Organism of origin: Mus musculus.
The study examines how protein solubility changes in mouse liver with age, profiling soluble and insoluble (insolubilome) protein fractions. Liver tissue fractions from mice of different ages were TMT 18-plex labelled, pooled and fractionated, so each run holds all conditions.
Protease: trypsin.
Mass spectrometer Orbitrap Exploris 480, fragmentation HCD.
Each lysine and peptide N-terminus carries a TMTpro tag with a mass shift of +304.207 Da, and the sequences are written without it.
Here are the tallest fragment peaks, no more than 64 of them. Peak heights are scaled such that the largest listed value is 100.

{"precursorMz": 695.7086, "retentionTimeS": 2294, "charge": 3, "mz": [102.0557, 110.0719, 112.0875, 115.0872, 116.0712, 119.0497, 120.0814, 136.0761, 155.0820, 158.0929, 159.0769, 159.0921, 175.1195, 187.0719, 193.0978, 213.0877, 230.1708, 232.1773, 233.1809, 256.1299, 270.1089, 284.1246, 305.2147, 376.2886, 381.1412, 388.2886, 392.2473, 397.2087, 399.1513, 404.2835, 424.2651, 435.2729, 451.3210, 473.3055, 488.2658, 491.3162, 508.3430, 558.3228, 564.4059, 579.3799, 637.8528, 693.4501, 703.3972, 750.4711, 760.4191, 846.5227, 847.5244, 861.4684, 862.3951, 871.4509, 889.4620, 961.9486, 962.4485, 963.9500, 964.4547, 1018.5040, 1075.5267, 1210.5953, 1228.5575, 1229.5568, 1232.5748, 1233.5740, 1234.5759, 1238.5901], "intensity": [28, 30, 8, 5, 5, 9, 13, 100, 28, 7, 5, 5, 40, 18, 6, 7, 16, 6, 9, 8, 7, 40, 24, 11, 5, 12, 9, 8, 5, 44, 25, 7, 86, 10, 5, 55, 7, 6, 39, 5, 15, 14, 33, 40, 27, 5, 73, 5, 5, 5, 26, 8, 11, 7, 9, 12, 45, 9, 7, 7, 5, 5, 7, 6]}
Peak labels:
| m/z | ion |
|---|---|
| 102.0557 | immonium E |
| 136.0761 | immonium Y |
| 155.0820 | int(PG) |
| 159.0769 | int(GE-CO) |
| 187.0719 | int(GE) |
| 213.0877 | int(PD) |
| 270.1089 | int(PDG) |
| 284.1246 | int(PGE) |
| 305.2147 | whole tag |
| 376.2886 | a1 |
| 397.2087 | int(PGEL) |
| 399.1513 | int(PDGE) |
| 404.2835 | b1 |
| 424.2651 | y5++ |
| 451.3210 | y1 |
| 473.3055 | b2-H2O |
| 491.3162 | b2 |
| 564.4059 | y2 |
| 693.4501 | y3 |
| 703.3972 | b4 |
| 750.4711 | y4 |
| 760.4191 | b5 |
| 847.5244 | y5 |
| 861.4684 | a6 |
| 871.4509 | b6-H2O |
| 889.4620 | b6 |
| 1018.5040 | b7 |
| 1075.5267 | b8 |
| 1210.5953 | a9 |
| 1238.5901 | b9 |
Possible sequences: {"VSPDGEEGYPGELK": 0.99}
Mods: only the fixed ones
Calculated monoisotopic mass: 2084.0923 Da
Mass error: +5.6 ppm
Bond coverage: 12 of 13
From protein: Galactose mutarotase (Galm, Q8K157)
Location: 132-145
Species: Mus musculus
Stretches of unproven order: P3-D4